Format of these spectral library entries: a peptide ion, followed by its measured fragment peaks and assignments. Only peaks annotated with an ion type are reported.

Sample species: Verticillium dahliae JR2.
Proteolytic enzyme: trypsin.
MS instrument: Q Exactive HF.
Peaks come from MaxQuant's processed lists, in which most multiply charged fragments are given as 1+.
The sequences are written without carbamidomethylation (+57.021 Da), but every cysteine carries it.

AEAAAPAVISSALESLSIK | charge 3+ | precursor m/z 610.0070
141.103	201	internal AP-CO
143.081	70	internal AA
147.113	220	y1
169.097	536	internal AP
173.092	662	a2
173.129	83	internal IS-CO
183.114	64	internal IS-H2O
201.087	720	b2
201.122	65	internal IS
240.134	212	internal AAP
260.197	171	y2
268.165	591	internal PAV
272.124	393	b3
311.171	73	internal AAAP
325.151	83	b4-H2O
339.203	222	internal APAV
343.161	316	b4
347.229	372	y3
381.247	158	internal PAVI
396.184	45	b5-H2O
414.197	371	b5
460.310	136	y4
511.250	57	b6
547.346	505	y5
582.288	392	b7
663.344	62	b8-H2O
676.388	603	y6
681.358	585	b8
789.470	751	y7
860.508	421	y8
947.536	474	y9
1034.572	999	y10
1147.650	477	y11
1246.734	48	y12
Match probability: 99%